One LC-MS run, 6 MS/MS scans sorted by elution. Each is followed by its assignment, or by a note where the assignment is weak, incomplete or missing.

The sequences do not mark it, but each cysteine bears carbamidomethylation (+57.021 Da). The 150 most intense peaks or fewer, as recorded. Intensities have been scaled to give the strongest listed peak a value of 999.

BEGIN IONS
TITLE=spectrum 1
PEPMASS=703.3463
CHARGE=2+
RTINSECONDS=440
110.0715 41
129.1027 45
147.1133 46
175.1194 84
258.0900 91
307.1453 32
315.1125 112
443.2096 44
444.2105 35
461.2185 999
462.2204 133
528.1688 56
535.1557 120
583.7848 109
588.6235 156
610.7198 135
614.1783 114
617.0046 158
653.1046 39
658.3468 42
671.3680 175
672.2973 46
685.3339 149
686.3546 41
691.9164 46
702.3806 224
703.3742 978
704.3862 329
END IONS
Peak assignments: none
Proposed peptide: no reliable match

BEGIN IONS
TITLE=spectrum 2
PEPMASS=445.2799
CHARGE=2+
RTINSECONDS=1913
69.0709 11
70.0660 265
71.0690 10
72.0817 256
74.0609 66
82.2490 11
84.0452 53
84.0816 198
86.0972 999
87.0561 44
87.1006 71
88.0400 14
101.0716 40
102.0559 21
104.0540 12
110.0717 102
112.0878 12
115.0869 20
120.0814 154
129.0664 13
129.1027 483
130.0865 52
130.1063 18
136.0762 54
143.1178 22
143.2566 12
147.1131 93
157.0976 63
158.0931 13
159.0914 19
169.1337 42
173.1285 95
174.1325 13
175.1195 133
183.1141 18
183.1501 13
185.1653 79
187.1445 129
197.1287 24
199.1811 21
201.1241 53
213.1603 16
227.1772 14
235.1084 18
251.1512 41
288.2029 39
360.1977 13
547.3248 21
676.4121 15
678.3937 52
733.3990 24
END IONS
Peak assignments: none
Proposed peptide: no peptide assigned

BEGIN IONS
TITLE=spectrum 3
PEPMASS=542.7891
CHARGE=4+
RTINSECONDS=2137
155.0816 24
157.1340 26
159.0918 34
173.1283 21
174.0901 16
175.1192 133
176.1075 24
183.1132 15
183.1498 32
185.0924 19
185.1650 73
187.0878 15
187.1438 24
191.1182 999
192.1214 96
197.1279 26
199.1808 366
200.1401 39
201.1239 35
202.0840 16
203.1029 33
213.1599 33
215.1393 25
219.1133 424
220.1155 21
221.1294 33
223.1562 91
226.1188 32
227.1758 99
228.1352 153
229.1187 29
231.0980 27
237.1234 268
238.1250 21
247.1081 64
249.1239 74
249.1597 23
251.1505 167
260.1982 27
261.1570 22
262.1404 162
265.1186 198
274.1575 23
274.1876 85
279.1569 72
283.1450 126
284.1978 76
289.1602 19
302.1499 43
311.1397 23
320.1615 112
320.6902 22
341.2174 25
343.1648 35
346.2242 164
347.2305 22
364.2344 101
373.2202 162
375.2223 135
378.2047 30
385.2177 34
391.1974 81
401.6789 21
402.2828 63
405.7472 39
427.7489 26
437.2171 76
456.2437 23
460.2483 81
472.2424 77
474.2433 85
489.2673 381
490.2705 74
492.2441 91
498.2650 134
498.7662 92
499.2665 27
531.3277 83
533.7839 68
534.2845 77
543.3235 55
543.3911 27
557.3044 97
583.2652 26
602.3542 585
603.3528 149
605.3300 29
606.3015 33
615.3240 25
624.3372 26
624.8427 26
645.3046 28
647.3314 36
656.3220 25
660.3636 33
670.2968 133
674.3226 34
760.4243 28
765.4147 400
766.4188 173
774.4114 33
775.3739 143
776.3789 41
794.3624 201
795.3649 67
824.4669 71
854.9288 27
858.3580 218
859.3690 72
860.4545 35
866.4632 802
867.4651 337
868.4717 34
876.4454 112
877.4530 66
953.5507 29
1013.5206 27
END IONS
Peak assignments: none
Proposed peptide: unassigned

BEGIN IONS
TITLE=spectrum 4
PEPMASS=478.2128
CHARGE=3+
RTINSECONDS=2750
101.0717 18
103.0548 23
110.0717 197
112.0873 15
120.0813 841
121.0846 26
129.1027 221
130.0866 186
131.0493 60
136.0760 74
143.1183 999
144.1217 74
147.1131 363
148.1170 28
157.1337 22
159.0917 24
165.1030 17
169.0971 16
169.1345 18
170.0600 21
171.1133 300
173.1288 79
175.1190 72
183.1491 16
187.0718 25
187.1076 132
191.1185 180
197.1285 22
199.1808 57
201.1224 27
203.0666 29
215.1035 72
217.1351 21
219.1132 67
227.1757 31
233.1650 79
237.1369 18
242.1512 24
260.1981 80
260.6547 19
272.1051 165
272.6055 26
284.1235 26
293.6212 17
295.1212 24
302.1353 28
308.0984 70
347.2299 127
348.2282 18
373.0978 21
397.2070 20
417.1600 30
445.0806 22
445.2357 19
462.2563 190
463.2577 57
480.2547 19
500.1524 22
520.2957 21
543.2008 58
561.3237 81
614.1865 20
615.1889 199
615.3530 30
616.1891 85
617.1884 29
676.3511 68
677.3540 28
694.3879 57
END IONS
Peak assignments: none
Proposed peptide: none found

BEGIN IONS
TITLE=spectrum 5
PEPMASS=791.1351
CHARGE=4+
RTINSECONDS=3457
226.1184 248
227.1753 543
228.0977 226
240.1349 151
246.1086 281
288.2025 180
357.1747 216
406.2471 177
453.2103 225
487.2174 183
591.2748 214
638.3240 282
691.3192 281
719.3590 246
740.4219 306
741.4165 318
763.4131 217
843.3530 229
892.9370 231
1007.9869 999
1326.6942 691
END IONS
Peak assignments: none
Proposed peptide: not identified

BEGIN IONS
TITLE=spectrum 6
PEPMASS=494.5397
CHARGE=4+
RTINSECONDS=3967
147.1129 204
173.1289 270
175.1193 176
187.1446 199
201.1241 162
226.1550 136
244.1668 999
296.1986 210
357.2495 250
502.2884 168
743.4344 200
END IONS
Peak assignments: y1 (147.1129); a2 (173.1289); y3++ (187.1446); b2 (201.1241); y4++ (244.1668); b3-H2O (296.1986)
Proposed peptide: ISIEGNIAAGKSTFVNILK (confidence 25%)

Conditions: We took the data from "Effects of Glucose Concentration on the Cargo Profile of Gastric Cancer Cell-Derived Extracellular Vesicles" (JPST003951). The sample comes from Mus musculus. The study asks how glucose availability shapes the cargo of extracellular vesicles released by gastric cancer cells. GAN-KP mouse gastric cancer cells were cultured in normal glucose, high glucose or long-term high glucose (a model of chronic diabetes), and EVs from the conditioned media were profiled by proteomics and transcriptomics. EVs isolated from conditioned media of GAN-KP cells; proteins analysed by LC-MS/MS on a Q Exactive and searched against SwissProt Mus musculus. The sample was digested using trypsin. The data come from Q Exactive.